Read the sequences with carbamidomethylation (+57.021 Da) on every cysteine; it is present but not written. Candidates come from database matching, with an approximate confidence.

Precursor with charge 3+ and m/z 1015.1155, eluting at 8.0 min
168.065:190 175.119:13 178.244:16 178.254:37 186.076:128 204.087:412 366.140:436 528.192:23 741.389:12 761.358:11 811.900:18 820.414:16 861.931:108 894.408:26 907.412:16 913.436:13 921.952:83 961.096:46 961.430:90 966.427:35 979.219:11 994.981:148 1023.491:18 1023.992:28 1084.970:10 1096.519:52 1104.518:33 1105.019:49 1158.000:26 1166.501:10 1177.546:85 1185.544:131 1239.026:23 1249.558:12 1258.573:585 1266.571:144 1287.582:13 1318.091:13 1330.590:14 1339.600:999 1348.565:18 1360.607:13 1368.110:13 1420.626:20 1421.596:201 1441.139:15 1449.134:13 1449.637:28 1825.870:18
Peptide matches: unassigned
Observed mass: 3042.325 Da

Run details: The origin of the sample is Homo sapiens. Experimental condition: material: blood plasma IgG; clinical group: healthy control. Peptides were produced with trypsin as the protease. Peptides were fragmented with HCD and the spectra were recorded on Orbitrap Fusion Lumos.